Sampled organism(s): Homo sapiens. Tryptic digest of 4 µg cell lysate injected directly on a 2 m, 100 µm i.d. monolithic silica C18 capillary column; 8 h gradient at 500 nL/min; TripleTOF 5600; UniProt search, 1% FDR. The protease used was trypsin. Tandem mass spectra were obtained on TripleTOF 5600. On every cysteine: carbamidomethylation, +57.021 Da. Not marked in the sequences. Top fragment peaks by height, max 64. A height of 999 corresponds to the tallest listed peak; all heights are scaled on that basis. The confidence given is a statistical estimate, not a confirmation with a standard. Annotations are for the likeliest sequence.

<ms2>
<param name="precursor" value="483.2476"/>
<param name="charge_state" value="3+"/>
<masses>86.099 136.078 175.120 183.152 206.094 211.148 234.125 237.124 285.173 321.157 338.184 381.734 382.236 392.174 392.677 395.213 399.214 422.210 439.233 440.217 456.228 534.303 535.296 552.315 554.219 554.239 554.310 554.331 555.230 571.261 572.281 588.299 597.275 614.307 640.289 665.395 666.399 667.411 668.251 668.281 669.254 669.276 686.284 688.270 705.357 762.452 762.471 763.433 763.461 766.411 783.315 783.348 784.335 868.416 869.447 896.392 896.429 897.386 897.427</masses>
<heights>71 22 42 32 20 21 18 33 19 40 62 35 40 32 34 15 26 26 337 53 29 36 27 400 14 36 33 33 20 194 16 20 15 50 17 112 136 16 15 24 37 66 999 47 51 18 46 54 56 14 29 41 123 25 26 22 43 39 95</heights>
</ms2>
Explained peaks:
175.12: y(1) +R
338.18: y(2) +Y
439.23: y(3) +T
552.32: y(4) +L
665.40: y(5) +L
762.45: y(6) +P
381.73: y(6) 2+
285.17: b(2) +RQ
399.21: b(3) +N
456.23: b(4) +G
571.26: b(5) +D
686.28: b(6) +D
783.35: b(7) +P
392.17: b(7) 2+
896.43: b(8) +L
321.16: y(2)-NH3
422.21: y(3)-NH3
534.30: y(4)-H2O
535.30: y(4)-NH3
554.24: b(5)-NH3
668.28: b(6)-H2O
669.25: b(6)-NH3
86.10: imm L/I
136.08: imm Y
Sequence: RQNGDDPLLTYR - very high
Molecular formula: C61H98N20O21
Precursor error: -0.4 ppm
Bonds covered: 10 of 11
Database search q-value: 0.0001
Species: Homo sapiens
Observed mass: 1446.721 Da